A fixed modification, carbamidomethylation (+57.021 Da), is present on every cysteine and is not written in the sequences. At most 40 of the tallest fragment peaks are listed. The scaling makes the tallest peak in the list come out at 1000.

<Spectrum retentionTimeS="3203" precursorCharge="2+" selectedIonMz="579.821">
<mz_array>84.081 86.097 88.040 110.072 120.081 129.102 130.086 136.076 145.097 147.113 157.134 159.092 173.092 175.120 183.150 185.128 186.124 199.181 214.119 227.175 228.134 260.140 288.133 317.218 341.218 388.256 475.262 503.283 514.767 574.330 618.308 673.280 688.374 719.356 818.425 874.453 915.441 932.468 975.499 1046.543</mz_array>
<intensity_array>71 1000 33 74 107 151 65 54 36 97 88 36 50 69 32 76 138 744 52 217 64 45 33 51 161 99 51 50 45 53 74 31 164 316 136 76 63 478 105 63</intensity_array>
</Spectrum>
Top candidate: LINVTDDAGIK
Conf.: near certain, 99%
Mods: none
Formula: C50H87N13O18
Share of listed intensity explained: 77%
Cleavages seen: 8 of 10
Measured neutral mass: 1157.627 Da
Fragment annotation: 84.081 [imm. K-NH3]; 86.097 [imm. L/I]; 88.040 [imm. D]; 129.102 [y1-H2O]; 130.086 [y1-NH3]; 147.113 [y1]; 186.124 [NV-CO internal]; 199.181 [a2]; 214.119 [NV internal]; 227.175 [b2]; 228.134 [IN internal]; 317.218 [y3]; 341.218 [b3]; 388.256 [y4]; 503.283 [y5]; 514.767 [y10-NH3++]; 618.308 [y6]; 719.356 [y7]; 818.425 [y8]; 915.441 [y9-NH3]; 932.468 [y9]

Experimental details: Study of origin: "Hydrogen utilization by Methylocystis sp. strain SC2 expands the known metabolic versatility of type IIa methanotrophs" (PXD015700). The sample analysed here came from Methylocystis hydrogenophila. Recorded for this sample: strain: SC2; material: cells. Protein cleavage by trypsin. MS instrument: Q Exactive.